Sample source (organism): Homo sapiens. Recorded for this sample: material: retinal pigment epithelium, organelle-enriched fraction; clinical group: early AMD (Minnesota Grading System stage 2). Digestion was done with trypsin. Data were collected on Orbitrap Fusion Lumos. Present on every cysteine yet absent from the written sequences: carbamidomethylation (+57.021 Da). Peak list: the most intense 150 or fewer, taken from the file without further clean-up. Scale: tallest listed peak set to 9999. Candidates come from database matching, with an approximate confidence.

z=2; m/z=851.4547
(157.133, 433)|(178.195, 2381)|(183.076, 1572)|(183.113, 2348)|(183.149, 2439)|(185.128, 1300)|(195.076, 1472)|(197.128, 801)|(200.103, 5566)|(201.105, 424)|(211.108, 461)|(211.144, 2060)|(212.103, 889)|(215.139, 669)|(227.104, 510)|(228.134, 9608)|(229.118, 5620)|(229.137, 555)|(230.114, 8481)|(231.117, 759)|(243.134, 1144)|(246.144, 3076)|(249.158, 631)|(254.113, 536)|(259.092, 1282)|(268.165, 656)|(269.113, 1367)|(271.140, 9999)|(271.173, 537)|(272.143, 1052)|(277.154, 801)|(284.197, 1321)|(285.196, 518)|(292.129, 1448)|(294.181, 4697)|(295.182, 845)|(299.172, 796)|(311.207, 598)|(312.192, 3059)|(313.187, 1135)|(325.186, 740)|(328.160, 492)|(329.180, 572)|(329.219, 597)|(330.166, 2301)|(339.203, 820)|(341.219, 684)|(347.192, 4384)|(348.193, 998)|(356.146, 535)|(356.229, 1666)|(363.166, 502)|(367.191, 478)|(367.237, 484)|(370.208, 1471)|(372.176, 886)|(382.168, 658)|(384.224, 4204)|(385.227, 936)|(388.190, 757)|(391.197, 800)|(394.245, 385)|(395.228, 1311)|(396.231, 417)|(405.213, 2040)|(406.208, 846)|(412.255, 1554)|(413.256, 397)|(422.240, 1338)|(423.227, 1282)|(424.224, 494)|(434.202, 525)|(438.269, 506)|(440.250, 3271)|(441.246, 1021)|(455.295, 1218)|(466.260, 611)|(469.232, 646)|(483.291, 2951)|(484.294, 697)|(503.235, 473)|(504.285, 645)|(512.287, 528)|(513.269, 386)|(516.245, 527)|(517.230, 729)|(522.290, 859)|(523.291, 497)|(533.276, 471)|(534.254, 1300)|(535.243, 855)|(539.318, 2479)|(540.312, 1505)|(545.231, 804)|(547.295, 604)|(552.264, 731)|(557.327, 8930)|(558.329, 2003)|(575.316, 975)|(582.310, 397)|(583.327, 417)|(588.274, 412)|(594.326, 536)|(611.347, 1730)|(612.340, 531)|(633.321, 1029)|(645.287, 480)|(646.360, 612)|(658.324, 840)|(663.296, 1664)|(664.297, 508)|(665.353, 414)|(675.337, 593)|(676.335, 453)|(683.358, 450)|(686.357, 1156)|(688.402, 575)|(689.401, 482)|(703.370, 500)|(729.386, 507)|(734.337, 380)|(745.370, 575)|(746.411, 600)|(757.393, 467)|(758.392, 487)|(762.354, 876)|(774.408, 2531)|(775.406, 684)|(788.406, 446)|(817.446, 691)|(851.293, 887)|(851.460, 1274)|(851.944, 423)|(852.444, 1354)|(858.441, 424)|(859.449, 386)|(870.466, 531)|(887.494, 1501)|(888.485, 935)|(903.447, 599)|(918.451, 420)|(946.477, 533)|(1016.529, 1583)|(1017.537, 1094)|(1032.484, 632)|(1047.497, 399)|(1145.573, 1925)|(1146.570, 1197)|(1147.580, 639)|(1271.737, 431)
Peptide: AQALVQYLEEPLTQV
Assignment confidence: 99%
Other candidates: none in contention
PTMs: none | Precursor mass error: -2.1 ppm | Organism: Homo sapiens | Measured neutral mass: 1700.895 Da
Labelled peaks: b2-NH3 (183.076) | b2 (200.103) | b2 13C (201.105) | y2-H2O (228.134) | y2-NH3 (229.118) | y2-H2O 13C (229.137) | y2 (246.144) | b3-NH3 (254.113) | b3 (271.140) | b3 13C (272.143) | int(ALV) (284.197) | int(PLT-H2O) (294.181) | int(PLT-H2O) 13C (295.182) | int(PLT) (312.192) | int(QAL) (313.187) | y3-H2O (329.180) | y3-NH3 (330.166) | int(LVQ) (341.219) | y3 (347.192) | y3 13C (348.193) | int(EEP) (356.146) | a4 (356.229) | b4-NH3 (367.191) | int(LEE) (372.176) | b4 (384.224) | b4 13C (385.227) | int(VQY) (391.197) | int(QYL) (405.213) | int(QALV) (412.255) | int(QALV) 13C (413.256) | int(PLTQ) (440.250) | a5 (455.295) | b5-NH3 (466.260) | b5 (483.291) | b5 13C (484.294) | int(QYLE) (534.254) | y5-H2O (539.318) | y5 (557.327) | y5 13C (558.329) | b6-NH3 (594.326) | b6 (611.347) | b7-NH3 (757.393) | b7 (774.408) | b7 13C (775.406) | b8-NH3 (870.466) | b8 (887.494) | b9 (1016.529) | b9 13C (1017.537) | b10 (1145.573) | b10 13C (1146.570) | b10 13C2 (1147.580)